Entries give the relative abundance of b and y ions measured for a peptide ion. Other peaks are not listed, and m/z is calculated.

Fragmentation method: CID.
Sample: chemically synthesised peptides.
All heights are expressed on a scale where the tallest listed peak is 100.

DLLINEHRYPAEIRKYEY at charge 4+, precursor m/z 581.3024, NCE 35
661.846:100% <b11^2+>
698.697:50% <y16^3+>
726.367:9% <b12^2+>
436.237:8% <y6^2+>
229.118:7% <b2>
714.376:4% <b17^3+>
342.202:4% <b3>
934.458:3% <y14^2+>
666.335:1% <y10^2+>
584.803:1% <y9^2+>
585.293:1% <y13^3+>
812.915:1% <y12^2+>
877.436:1% <y13^2+>
455.286:1% <b4>
744.386:1% <y11^2+>
736.392:1% <y17^3+>
835.431:1% <b7>
182.081:1% <y1>
536.277:1% <y8^2+>
1168.600:1% <y9>
871.467:1% <y6>
334.175:1% <y7^3+>
602.282:1% <y4>
569.329:1% <b5>
758.383:1% <y5>
474.187:1% <y3>
991.532:1% <b8>
1000.510:1% <y7>
626.328:1% <b10^2+>
1154.595:1% <b9>
925.008:1% <b15^2+>
484.581:1% <b12^3+>
1071.547:1% <y8>
500.759:1% <y7^2+>
253.466:1% <y5^3+>
418.219:1% <b7^2+>
385.537:1% <b9^3+>
441.567:1% <b11^3+>
291.161:1% <y6^3+>
390.205:1% <y9^3+>
1006.539:1% <b16^2+>
301.645:1% <y4^2+>
1331.663:1% <y10>
577.801:1% <b9^2+>
574.309:1% <b14^3+>
1047.542:1% <y16^2+>

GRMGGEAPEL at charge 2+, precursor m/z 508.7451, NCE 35
659.293:100% <b7>
358.197:79% <y3>
443.198:69% <b9^2+>
429.234:16% <y4>
885.388:16% <b9>
378.677:16% <b8^2+>
588.256:14% <b6>
756.346:2% <b8>
803.360:2% <y8>
261.145:1% <y2>
214.130:1% <b2>
402.192:1% <b4>
459.213:1% <b5>
672.320:1% <y7>
345.170:1% <b3>
480.234:1% <y9^2+>
615.298:1% <y6>
330.150:1% <b7^2+>
558.277:1% <y5>
230.110:1% <b5^2+>
959.461:1% <y9>

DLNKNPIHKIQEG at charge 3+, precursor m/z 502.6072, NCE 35
711.378:100% <y6>
639.352:64% <y11^2+>
585.299:48% <b5>
651.370:24% <b11^2+>
471.256:22% <b4>
356.193:22% <y6^2+>
341.680:15% <b6^2+>
574.320:12% <y5>
461.261:12% <y8^2+>
582.330:12% <y10^2+>
466.751:11% <b8^2+>
333.140:10% <y3>
795.436:8% <b7>
682.352:8% <b6>
446.225:7% <y4>
229.118:7% <b2>
587.341:6% <b10^2+>
398.222:6% <b7^2+>
518.283:5% <y9^2+>
530.799:4% <b9^2+>
921.515:3% <y8>
205.082:2% <y2>
293.153:2% <b5^2+>
715.891:2% <b12^2+>
343.161:2% <b3>
824.462:2% <y7>
412.735:1% <y7^2+>
932.495:1% <b8>
1035.558:1% <y9>
236.132:1% <b4^2+>

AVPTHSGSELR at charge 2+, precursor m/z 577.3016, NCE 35
492.249:100% <y9^2+>
983.490:6% <y9>
393.199:4% <y7^2+>
288.203:3% <y2>
648.331:3% <y6>
785.390:2% <y7>
866.400:2% <b9>
561.299:2% <y5>
506.272:1% <b5>
886.438:1% <y8>
443.723:1% <y8^2+>
541.783:1% <y10^2+>
171.113:1% <b2>
593.304:1% <b6>
979.484:1% <b10>
504.278:1% <y4>
417.246:1% <y3>
175.119:1% <y1>
369.182:1% <b8^2+>
369.213:1% <b4>
650.326:1% <b7>
297.156:1% <b6^2+>
268.166:1% <b3>
737.358:1% <b8>
490.246:1% <b10^2+>
324.669:1% <y6^2+>

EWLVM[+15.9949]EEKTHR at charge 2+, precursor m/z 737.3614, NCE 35
672.840:100% <y10^2+>
579.800:71% <y9^2+>
946.441:63% <y7>
541.320:53% <y4>
670.363:42% <y5>
523.258:39% <y8^2+>
1045.510:39% <y8>
413.226:34% <y3>
799.406:31% <y6>
1299.604:23% <b10>
316.129:20% <b2>
675.317:19% <b5>
1158.594:19% <y9>
429.213:17% <b3>
312.178:16% <y2>
933.402:16% <b7>
1061.497:13% <b8>
528.282:10% <b4>
650.306:10% <b10^2+>
581.776:9% <b9^2+>
473.724:8% <y7^2+>
804.360:8% <b6>
1162.545:7% <b9>
400.206:6% <y6^2+>
531.252:3% <b8^2+>
1344.673:1% <y10>

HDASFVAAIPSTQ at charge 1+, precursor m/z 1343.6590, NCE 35
912.457:100% <b9>
799.373:29% <b8>
1197.590:9% <b12>
728.336:8% <b7>
657.299:6% <b6>
1009.510:2% <b10>
432.209:2% <y4>
1096.542:1% <b11>
558.231:1% <b5>
545.293:1% <y5>
786.436:1% <y8>
687.367:1% <y7>
1091.573:1% <y11>
1020.536:1% <y10>
411.162:1% <b4>
616.330:1% <y6>
933.504:1% <y9>
1206.600:1% <y12>

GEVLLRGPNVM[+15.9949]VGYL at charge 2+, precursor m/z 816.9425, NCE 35
751.395:100% <b14^2+>
1035.595:33% <b10>
668.409:30% <b6>
965.476:26% <y9>
1182.630:19% <b11>
598.291:17% <y5>
1281.698:16% <b12>
641.353:16% <b12^2+>
669.864:16% <b13^2+>
1121.577:13% <y10>
725.430:8% <b7>
1234.661:7% <y11>
1338.720:7% <b13>
451.255:6% <y4>
908.455:6% <y8>
936.526:5% <b9>
674.376:5% <y12^2+>
591.819:4% <b11^2+>
697.359:4% <y6>
295.165:3% <y2>
352.187:3% <y3>
512.308:2% <b5>
399.224:2% <b4>
723.911:2% <y13^2+>
1347.745:2% <y12>
286.140:2% <b3>
788.432:1% <y14^2+>
617.834:1% <y11^2+>
822.483:1% <b8>
1501.783:1% <b14>
518.301:1% <b10^2+>
468.767:1% <b9^2+>
1446.814:1% <y13>

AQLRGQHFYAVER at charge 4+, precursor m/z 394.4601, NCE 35
501.932:100% <y12^3+>
586.802:63% <b10^2+>
474.267:40% <y4>
304.162:33% <y2>
551.283:32% <b9^2+>
469.751:25% <b8^2+>
367.858:24% <b9^3+>
403.230:24% <y3>
200.103:22% <b2>
421.551:12% <y10^3+>
637.330:10% <y5>
461.233:9% <y7^2+>
313.503:8% <b8^3+>
553.773:7% <y9^2+>
175.119:6% <y1>
350.510:6% <y8^3+>
235.148:5% <b4^2+>
319.169:4% <y5^2+>
202.119:4% <y3^2+>
237.637:2% <y4^2+>
784.399:2% <y6>
307.824:2% <y7^3+>
526.310:2% <b5>
467.574:1% <b12^3+>
654.368:1% <b6>
459.246:1% <y11^3+>
636.336:1% <b11^2+>
369.517:1% <y9^3+>
264.481:1% <b7^3+>
791.427:1% <b7>
688.365:1% <y11^2+>

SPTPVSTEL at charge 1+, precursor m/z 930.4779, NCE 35
645.345:100% <y6>
799.383:48% <b8>
482.261:24% <b5>
746.393:23% <y7>
670.341:11% <b7>
569.293:6% <b6>
449.224:3% <y4>
843.446:2% <y8>
383.193:1% <b4>
362.192:1% <y3>
286.140:1% <b3>
548.293:1% <y5>

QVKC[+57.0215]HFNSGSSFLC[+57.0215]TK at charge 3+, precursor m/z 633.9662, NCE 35
616.777:100% <b11^2+>
624.290:92% <y11^2+>
836.882:51% <y14^2+>
986.461:46% <y9>
899.429:42% <y8>
772.835:41% <y13^2+>
521.275:39% <y4>
1100.504:38% <y10>
842.408:30% <y7>
755.376:29% <y6>
668.344:25% <y5>
408.191:24% <y3>
378.191:17% <y6^2+>
826.869:16% <b14^2+>
877.393:16% <b15^2+>
457.719:11% <b7^2+>
573.261:9% <b10^2+>
692.819:9% <y12^2+>
493.734:8% <y9^2+>
501.235:8% <b8^2+>
550.756:8% <y10^2+>
450.218:8% <y8^2+>
1247.573:7% <y11>
400.697:7% <b6^2+>
248.160:6% <y2>
653.319:6% <b5>
690.312:6% <b12^2+>
886.416:5% <y15^2+>
228.134:4% <b2>
529.745:4% <b9^2+>
356.229:3% <b3>
516.260:3% <b4>
800.387:2% <b6>
327.163:2% <b5^2+>
261.141:1% <y4^2+>
1001.462:1% <b8>
1232.548:1% <b11>
1058.484:1% <b9>

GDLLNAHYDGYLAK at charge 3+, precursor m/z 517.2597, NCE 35
576.278:100% <y10^2+>
632.820:77% <y11^2+>
689.362:58% <y12^2+>
286.140:8% <b3>
399.224:5% <b4>
483.738:4% <y8^2+>
173.056:3% <b2>
829.409:2% <y7>
551.319:1% <y5>
500.230:1% <b9^2+>
666.346:1% <y6>
494.297:1% <y4>
584.304:1% <b6>
331.234:1% <y3>
415.208:1% <y7^2+>
218.150:1% <y2>
746.875:1% <y13^2+>
610.273:1% <b11^2+>
166.121:1% <y3^2+>
147.113:1% <y1>
1219.538:1% <b11>
966.468:1% <y8>
528.741:1% <b10^2+>
884.426:1% <b8>
721.363:1% <b7>

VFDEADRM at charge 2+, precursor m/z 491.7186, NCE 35
736.293:100% <y6>
247.144:28% <b2>
621.266:15% <y5>
362.171:13% <b3>
421.186:10% <y3>
417.193:8% <b7^2+>
883.361:8% <y7>
306.159:7% <y2>
833.379:7% <b7>
442.184:5% <y7^2+>
562.251:4% <b5>
677.278:2% <b6>
150.058:1% <y1>
368.650:1% <y6^2+>
246.615:1% <y4^2+>
492.223:1% <y4>
311.137:1% <y5^2+>
491.214:1% <b4>